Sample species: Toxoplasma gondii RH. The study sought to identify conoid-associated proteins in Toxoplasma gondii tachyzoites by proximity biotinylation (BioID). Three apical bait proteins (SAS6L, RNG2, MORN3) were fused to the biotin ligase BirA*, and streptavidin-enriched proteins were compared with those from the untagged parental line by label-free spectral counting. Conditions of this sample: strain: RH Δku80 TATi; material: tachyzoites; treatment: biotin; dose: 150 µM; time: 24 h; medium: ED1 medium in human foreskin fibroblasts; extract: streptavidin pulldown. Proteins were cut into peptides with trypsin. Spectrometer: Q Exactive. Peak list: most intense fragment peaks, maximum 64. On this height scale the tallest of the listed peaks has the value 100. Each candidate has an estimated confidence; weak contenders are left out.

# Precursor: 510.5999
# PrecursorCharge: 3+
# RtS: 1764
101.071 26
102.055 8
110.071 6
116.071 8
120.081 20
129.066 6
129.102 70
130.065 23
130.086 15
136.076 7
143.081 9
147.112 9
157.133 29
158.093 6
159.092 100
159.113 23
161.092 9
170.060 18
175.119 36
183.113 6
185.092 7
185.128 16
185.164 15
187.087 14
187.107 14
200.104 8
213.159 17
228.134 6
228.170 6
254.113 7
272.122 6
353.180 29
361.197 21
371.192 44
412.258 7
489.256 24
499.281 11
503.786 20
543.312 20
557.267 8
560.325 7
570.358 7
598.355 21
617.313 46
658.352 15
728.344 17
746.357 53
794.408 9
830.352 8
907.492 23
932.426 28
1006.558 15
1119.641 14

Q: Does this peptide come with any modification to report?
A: No, nothing to report.

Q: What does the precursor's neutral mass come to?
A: 1528.778 Da = 3 × (m/z − 1.00728).

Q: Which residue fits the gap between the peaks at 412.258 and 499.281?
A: The gap equals 87.023 and corresponds to serine (S), which has a residue mass of 87.032.

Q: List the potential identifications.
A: {"KVPSSVWEQQWR": 0.99}

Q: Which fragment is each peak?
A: 101.071 = immonium Q, 102.055 = immonium E, 158.093 = y1-NH3+, 159.092 = immonium W, 175.119 = y1+, 228.170 = b2+, 254.113 = internal PSS-H2O, 272.122 = internal PSS, 361.197 = y2+, 371.192 = internal VPSS, 412.258 = b4+, 489.256 = y3+, 499.281 = b5+, 557.267 = internal PSSVW, 570.358 = a6+, 598.355 = b6+, 617.313 = y4+, 728.344 = y5-H2O+, 746.357 = y5+, 932.426 = y6+

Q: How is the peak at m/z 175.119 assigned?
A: The identity of the m/z 175.119 peak is y1+: the last residue (R), charge 1+.

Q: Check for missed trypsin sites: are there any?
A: 1 altogether: after K1.

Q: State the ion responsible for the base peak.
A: m/z 159.092 = immonium W; the immonium ion of tryptophan.